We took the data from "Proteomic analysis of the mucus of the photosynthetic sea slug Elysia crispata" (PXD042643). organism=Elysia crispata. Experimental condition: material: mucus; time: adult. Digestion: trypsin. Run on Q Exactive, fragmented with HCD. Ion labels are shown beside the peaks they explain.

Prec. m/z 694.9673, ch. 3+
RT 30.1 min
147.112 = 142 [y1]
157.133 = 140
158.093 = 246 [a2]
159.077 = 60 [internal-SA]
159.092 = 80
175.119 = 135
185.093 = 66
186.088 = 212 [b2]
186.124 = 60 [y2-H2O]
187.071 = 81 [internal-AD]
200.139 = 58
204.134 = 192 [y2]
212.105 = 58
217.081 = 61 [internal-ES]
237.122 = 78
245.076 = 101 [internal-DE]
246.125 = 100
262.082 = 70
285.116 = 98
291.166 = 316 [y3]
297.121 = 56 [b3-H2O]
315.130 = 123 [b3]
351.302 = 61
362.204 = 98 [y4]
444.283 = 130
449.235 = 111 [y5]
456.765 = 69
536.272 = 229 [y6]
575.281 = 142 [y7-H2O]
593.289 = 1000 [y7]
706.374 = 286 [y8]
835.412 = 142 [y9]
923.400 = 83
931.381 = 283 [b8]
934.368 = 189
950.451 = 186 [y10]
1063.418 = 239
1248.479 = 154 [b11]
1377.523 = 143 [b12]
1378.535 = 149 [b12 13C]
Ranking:
  NAESERDEMADEIGSSASGK [confident, 99%]
Mods: none
Elemental formula: C80H131N25O38S
Calculated mass: 2081.8808 Da
Precursor error: -0.3 ppm
Explained intensity: 73%
Bond coverage: 13 of 19
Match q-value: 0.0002
Protein match: Myosin heavy chain (RRG08_049307, A0AAE1E8I6)
Position in protein: 1722-1741
Organism: Elysia crispata
Neutral mass: 2081.880 Da
Order taken from the database: N1-A2, S4-E8, M9-A10